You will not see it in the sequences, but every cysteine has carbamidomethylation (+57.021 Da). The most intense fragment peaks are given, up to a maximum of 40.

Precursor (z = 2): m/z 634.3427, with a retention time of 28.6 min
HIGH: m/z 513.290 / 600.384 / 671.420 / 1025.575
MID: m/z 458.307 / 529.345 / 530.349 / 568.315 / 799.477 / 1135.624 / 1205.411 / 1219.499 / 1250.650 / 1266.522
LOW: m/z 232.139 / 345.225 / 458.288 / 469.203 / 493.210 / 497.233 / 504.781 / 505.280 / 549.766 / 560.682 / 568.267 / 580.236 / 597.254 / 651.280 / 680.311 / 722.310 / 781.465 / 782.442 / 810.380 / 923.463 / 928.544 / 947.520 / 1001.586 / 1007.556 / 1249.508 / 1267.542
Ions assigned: 232.139 is y2+, 345.225 is y3+, 458.307 is y4+, 469.203 is b5+, 497.233 is internal PEQAA, 504.781 is y10-NH3++, 505.280 is y10-NH3++ isotope, 513.290 is y10++, 529.345 is y5+, 568.315 is y11-H2O++, 580.236 is b6-NH3+, 597.254 is b6+, 600.384 is y6+, 651.280 is b7-NH3+, 671.420 is y7+, 722.310 is b8-NH3+, 782.442 is y8-NH3+, 799.477 is y8+, 810.380 is b9+, 923.463 is b10+, 1007.556 is y10-H2O+, 1025.575 is y10+, 1135.624 is y11-H2O+
Proposed peptide: GGQPEQAAAILGR (99%)
Modified residues: none; Matched intensity: 79%; Bonds covered: 8 of 12; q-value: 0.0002; Organism: Caulobacter vibrioides; Order taken from the database: G1-Q3, P4-E5, G12-R13

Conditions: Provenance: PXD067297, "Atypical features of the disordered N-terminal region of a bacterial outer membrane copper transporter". Species: Caulobacter vibrioides NA1000. Recorded for this sample: strain: NA1000; medium: PYE. Digestion enzyme: trypsin. Source instrument: timsTOF Pro.